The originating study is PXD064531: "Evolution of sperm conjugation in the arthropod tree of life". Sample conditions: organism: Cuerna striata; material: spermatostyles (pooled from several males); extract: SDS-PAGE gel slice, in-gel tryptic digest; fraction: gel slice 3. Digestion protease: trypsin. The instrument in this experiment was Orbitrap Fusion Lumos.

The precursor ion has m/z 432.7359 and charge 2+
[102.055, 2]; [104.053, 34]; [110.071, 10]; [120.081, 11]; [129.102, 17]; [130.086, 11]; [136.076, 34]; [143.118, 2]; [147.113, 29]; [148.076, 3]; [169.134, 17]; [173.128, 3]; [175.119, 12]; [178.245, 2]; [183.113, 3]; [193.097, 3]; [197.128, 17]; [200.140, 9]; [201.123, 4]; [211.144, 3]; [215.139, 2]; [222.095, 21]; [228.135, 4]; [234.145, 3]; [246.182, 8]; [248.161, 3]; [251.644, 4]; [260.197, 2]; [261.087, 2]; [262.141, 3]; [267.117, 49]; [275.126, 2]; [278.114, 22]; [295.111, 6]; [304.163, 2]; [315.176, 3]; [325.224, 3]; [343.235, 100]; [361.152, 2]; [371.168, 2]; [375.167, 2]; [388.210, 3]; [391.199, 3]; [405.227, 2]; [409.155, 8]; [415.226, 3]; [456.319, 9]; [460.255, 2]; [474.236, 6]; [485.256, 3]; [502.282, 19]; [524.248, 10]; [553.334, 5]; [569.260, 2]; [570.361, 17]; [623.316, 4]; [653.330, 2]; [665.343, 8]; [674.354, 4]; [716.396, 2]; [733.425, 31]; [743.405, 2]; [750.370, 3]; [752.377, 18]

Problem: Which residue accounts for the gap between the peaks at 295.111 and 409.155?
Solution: It works out to 114.044, which fits asparagine (N) (residue mass 114.043).

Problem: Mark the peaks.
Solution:
| m/z | ion |
|---|---|
| 147.113 | y(1) |
| 246.182 | y(2) |
| 343.235 | y(3) |
| 456.319 | y(4) |
| 570.361 | y(5) |
| 733.425 | y(6) |
| 295.111 | b(2) |
| 409.155 | b(3) |
| 129.102 | y(1)-H2O |
| 130.086 | y(1)-NH3 |
| 325.224 | y(3)-H2O |
| 553.334 | y(5)-NH3 |
| 716.396 | y(6)-NH3 |
| 267.117 | a(2) |
| 169.134 | int PV-CO |
| 197.128 | int PV |
| 200.140 | int NI-CO |
| 211.144 | int IP |
| 228.135 | int NI |
| 278.114 | int YN |
| 391.199 | int YNI |
| 104.053 | imm. M |
| 136.076 | imm. Y |

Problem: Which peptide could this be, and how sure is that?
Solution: MYNIPVK, 99%

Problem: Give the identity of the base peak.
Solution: m/z 343.235 is labelled y(3), which refers to the last 3 residues (PVK), charge 1+.

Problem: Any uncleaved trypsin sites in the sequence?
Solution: Missed cleavages: none.

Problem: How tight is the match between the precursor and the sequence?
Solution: The calculated m/z comes out at 432.7360, for an error of -0.3 ppm.